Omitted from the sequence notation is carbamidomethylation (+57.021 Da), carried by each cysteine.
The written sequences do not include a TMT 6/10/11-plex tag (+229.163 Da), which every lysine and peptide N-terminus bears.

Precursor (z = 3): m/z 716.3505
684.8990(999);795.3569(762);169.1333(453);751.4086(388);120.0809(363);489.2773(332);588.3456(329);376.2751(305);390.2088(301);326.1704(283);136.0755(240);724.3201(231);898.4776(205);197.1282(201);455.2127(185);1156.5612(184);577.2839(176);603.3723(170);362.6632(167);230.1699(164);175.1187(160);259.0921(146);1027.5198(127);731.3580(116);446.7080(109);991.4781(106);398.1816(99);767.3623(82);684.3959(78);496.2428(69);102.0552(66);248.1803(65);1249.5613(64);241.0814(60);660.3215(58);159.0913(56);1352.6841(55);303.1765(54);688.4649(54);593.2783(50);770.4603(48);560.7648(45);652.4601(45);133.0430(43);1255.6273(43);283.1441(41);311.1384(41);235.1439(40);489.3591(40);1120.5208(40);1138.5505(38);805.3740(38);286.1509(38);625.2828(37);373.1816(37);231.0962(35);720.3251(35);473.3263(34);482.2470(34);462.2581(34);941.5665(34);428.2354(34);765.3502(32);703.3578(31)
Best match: TMDM[Oxidation]APVEEFYVVSQR [0.95]
Share of listed intensity explained: 69%
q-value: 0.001
Observed mass: 2146.030 Da
Order not shown by the fragments: T1-M2
What each peak is: y1 175.1187; y2 303.1765; y3 390.2088; y4 489.2773; y5 588.3456; y6 751.4086; y7 898.4776; y8 1027.5198; y9 1156.5612; y10 1255.6273; y11 1352.6841; b2 462.2581; b3 577.2839; b4 724.3201; b5 795.3569; b7 991.4781; b8 1120.5208; b9 1249.5613; y2-NH3 286.1509; y3-NH3 373.1816; y9-H2O 1138.5505; y12-H2O++ 703.3578; b4-CH4SO 660.3215; b5-CH4SO 731.3580; a5 767.3623; internal-PV-CO 169.1333; internal-PV 197.1282; internal-EE-CO 231.0962; internal-EE-H2O 241.0814; internal-EE 259.0921; internal-FY-CO 283.1441; internal-FY 311.1384; internal-PVE 326.1704; internal-PVEE 455.2127; E immonium 102.0552; F immonium 120.0809; Y immonium 136.0755; cleaved tag 230.1699

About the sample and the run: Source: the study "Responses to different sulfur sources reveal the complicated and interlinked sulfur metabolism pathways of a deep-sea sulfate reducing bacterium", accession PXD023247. Sample origin: Oceanidesulfovibrio marinus. A sulfate-reducing bacterium isolated from deep-sea cold seep sediment was grown in sulfate-reducing medium with different added sulfur sources (sulfate, thiosulfate, sulfite, sulfide) or incubated in situ at a cold seep versus the laboratory, and its proteome was compared by TMT-labelled quantitative proteomics. The runs are high-pH reverse-phase fractions of a pooled TMT-labelled peptide mixture. Conditions of this sample: run type: fraction series; strain: CS1; material: cells. For digestion, trypsin was used. Mass spectrometer: Q Exactive Plus. Fragmentation method: HCD.